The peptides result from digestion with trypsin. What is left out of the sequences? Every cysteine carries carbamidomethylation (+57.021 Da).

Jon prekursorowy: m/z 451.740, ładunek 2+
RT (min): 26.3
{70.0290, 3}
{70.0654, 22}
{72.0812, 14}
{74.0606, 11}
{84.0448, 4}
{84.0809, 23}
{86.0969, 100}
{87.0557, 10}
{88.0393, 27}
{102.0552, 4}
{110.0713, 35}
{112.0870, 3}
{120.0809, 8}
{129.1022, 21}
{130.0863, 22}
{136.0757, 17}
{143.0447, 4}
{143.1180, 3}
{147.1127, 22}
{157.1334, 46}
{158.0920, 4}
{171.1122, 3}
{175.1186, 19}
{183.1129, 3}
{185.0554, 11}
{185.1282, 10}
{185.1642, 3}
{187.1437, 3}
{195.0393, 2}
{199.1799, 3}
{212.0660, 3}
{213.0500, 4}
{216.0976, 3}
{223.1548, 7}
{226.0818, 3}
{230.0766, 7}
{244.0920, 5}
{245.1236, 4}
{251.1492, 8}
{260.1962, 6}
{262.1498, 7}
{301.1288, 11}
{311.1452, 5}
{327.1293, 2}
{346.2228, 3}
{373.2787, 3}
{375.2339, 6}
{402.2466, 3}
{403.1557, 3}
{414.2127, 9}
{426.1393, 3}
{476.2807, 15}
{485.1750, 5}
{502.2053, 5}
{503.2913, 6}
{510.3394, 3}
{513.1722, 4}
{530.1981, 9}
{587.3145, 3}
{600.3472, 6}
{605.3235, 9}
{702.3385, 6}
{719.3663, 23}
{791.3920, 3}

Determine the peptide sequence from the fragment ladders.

Neutral precursor mass: 901.465 Da, from m/z 451.740 at charge 2+.

y fragments, read from the C-terminus, starting with one water and one proton (19.018):
y1 147.1127: +128.0949 = K
y2 260.1962: +113.0835 = L/I
y3 373.2787: +113.0825 = L/I
y4 510.3394: +137.0607 = H
Subtracting the last y ion from MH+: 392.13 = a gap, left open

b-ion ladder, read starting at the N-terminus, from a single proton (1.007):
b2 230.0766: +229.0693 = maybe D + N; order not shown
b4 530.1981: +300.1215 = maybe H + Y, or N + W; order not shown
(MH+ - H2O) less the final b ion: 354.26 = a gap, left open

Joining the ladders at b 230.0766 and y 510.3394: 163.06 = Y

Together the steps give [229.0693]YHLLK, with each open stretch written as its mass. L stands for leucine or isoleucine, which have the same mass.

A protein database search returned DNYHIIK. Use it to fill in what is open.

DN accounts for the 229.0693 gap (calc. 229.070).
Its calculated mass is 901.466 Da, and the precursor gives 901.465.

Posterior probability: 99%
Assigned peaks:
mz,ion
84.0809,immonium K-NH3
86.0969,immonium L/I
87.0557,immonium N
88.0393,a1
110.0713,immonium H
129.1022,y1-H2O
130.0863,y1-NH3
136.0757,immonium Y
147.1127,y1
212.0660,b2-H2O
213.0500,b2-NH3
230.0766,b2
260.1962,y2
373.2787,y3
414.2127,internal YHI
502.2053,a4
510.3394,y4
513.1722,b4-NH3
530.1981,b4
Further peaks fit a co-eluting peptide: ALNETLSR/2 at m/z 452.25, with y1 175.1186, b2 185.1282, y2 262.1498, y3 375.2339, y4 476.2807, y5 605.3235, y6 719.3663